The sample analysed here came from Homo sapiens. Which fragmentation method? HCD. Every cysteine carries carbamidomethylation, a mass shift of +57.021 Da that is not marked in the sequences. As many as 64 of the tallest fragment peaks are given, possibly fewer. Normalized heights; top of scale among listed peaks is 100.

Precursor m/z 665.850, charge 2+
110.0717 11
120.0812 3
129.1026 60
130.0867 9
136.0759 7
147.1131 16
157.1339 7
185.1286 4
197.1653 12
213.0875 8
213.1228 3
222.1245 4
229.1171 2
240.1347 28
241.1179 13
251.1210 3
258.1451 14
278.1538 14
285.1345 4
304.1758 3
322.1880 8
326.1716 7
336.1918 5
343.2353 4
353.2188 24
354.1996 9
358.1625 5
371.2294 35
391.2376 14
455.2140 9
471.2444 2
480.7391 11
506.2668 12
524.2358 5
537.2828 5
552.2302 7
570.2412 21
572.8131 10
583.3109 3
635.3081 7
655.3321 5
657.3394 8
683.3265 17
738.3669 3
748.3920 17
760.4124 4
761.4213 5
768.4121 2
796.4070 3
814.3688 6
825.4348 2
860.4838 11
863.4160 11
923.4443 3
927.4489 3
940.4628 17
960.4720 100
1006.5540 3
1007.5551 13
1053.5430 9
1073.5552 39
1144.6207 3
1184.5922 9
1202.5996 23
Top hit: KELPDLEDLMK
Match confidence: firm, 99%
Calculated mass: 1329.6850 Da; Bond coverage: 10 of 10; Source protein: Glyoxalase domain-containing protein 4 (GLOD4, Q9HC38); Position in protein: 224-234; Stretches of unproven order: none
Peak annotations:
| m/z | ion |
|---|---|
| 147.1131 | y1 |
| 278.1538 | y2 |
| 391.2376 | y3 |
| 506.2668 | y4 |
| 635.3081 | y5 |
| 748.3920 | y6 |
| 863.4160 | y7 |
| 960.4720 | y8 |
| 480.7391 | y8²⁺ |
| 1073.5552 | y9 |
| 537.2828 | y9²⁺ |
| 1202.5996 | y10 |
| 258.1451 | b2 |
| 371.2294 | b3 |
| 583.3109 | b5 |
| 825.4348 | b7 |
| 940.4628 | b8 |
| 1053.5430 | b9 |
| 1184.5922 | b10 |
| 129.1026 | y1-H2O |
| 130.0867 | y1-NH3 |
| 240.1347 | b2-H2O |
| 241.1179 | b2-NH3 |
| 353.2188 | b3-H2O |
| 354.1996 | b3-NH3 |
| 923.4443 | b8-NH3 |
| 343.2353 | a3 |
| 657.3394 | prec-NH3²⁺ |
| 213.0875 | int. PD |
| 229.1171 | int. DL |
| 326.1716 | int. LPD |
| 358.1625 | int. DLE |
| 455.2140 | int. ELPD |
| 471.2444 | int. LEDL |
| 570.2412 | int. PDLED |
| 683.3265 | int. PDLEDL |